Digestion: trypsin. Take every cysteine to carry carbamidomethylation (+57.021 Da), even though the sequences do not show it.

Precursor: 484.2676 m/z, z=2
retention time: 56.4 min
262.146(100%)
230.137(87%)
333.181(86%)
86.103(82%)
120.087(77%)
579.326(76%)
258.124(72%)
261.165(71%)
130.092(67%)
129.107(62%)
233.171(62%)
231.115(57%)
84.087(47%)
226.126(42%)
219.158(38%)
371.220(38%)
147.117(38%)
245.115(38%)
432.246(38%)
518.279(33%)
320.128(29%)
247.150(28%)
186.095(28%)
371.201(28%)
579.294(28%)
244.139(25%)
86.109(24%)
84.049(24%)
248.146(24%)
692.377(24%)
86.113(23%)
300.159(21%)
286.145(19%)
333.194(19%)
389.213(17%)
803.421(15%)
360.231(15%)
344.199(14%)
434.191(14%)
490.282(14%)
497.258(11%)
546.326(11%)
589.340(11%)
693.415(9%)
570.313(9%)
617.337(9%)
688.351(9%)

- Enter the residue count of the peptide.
  Its length is 8 residues.

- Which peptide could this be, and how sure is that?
  QFLFVADK
Estimated confidence: very high

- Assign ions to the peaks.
  - 262.146: y2
- 333.181: y3
- 579.326: y5
- 258.124: b2-H2O
- 130.092: y1-NH3
- 147.117: y1
- 245.115: y2-NH3
- 432.246: y4
- 518.279: b4-H2O
- 371.201: b3-H2O
- 244.139: y2-H2O
- 248.146: a2
- 692.377: y6
- 286.145: int. VAD
- 389.213: b3
- 803.421: b7-H2O
- 360.231: int. LFV
- 617.337: b5-H2O

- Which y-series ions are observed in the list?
  y1, y2, y3, y4, y5 and y6.

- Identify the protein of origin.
  Peptidase (AA977_02435, A0A1A9HDN1, Helicobacter pylori), residues 71 to 78 (not unique: other genes encoding it, 27).

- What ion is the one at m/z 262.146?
  You are looking at y2 at m/z 262.146, which corresponds to the last 2 residues (DK), charge 1+.